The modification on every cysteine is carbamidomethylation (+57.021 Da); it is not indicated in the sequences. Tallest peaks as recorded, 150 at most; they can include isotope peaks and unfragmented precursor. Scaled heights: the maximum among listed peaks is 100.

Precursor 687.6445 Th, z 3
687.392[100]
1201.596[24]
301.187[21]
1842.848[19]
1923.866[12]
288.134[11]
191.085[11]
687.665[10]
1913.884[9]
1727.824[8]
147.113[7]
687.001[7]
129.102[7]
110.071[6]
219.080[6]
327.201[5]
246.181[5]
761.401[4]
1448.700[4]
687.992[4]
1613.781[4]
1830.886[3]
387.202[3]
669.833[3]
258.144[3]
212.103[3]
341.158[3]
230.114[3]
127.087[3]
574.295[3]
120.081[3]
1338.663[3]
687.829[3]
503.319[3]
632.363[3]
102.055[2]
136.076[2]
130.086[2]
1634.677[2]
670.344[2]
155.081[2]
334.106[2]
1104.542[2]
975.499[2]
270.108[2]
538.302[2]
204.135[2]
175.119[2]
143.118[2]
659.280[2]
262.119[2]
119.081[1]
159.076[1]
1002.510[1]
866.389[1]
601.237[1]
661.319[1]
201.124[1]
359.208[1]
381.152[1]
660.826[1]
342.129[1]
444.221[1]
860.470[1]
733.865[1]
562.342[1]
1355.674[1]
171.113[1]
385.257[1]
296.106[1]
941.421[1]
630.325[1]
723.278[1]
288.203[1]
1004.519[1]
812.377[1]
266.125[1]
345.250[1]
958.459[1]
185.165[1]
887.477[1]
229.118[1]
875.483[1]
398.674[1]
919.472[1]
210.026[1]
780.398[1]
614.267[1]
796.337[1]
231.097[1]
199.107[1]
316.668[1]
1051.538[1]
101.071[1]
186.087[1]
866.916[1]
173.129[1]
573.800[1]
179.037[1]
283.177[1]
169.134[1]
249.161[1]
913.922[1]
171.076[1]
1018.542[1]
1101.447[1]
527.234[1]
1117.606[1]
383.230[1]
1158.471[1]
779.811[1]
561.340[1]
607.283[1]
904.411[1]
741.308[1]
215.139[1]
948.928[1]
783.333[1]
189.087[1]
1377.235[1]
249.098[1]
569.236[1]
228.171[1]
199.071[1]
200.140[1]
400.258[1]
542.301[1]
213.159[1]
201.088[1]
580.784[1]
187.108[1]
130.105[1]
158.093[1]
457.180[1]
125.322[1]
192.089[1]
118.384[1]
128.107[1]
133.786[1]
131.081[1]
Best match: M(ox)ADNFQHPEDVEEASVVK
Confidence: 0.99
Mods: oxidation on M1
Molecular formula: C87H133N23O33S
Calculated mass: 2059.9157 Da
Mass error: -1.9 ppm
Matched intensity: 39%
Bond coverage: 16 of 17
Neutral mass: 2059.912 Da
Fragment assignments: imm Q = 101.071 | imm E = 102.055 | imm H = 110.071 | imm F = 120.081 | y1-H2O+ = 129.102 | y1-NH3+ = 130.086 | y1-H2O+ iso1 = 130.105 | internal AS-CO = 131.081 | y1+ = 147.113 | b2-CH4SO+ = 155.081 | internal AS = 159.076 | y3++ = 173.129 | internal SV = 187.108 | a2+ = 191.085 | a2+ iso1 = 192.089 | internal EA = 201.088 | internal VE-CO = 201.124 | b2+ = 219.080 | y2-H2O+ = 228.171 | internal VE = 229.118 | y2+ = 246.181 | internal ASV = 258.144 | internal NF = 262.119 | internal QH = 266.125 | b3-CH4SO+ = 270.108 | b3+ = 334.106 | internal PED = 342.129 | y3+ = 345.250 | y5+ = 503.319 | internal NFQH = 527.234 | b10++ = 601.237 | y6+ = 632.363 | b6-CH4SO+ = 659.280 | y12-H2O++ = 660.826 | y12-NH3++ = 661.319 | y12++ = 669.833 | b6+ = 723.278 | y13++ = 733.865 | y7+ = 761.401 | b13++ = 779.811 | b7-CH4SO+ = 796.337 | y8+ = 860.470 | y17-NH3++ = 948.928 | y9+ = 975.499 | y10+ = 1104.542 | y11+ = 1201.596 | y12+ = 1338.663 | y13-H2O+ = 1448.700 | y14+ = 1613.781 | y15+ = 1727.824 | y16+ = 1842.848 | y17+ = 1913.884

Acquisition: Sample species: Nicotiana benthamiana. Experimental condition: material: leaf nuclear fractions and isolated Cajal bodies; extract: fluorescence-activated sorted nuclei and particles, crosslink reversed; method: label-free, Orbitrap Exploris 480, top20 HCD; pooled peak list. Digestion of the proteins employed trypsin. Fragment m/z values are singly charged equivalents where a charge could be assigned, and as recorded otherwise.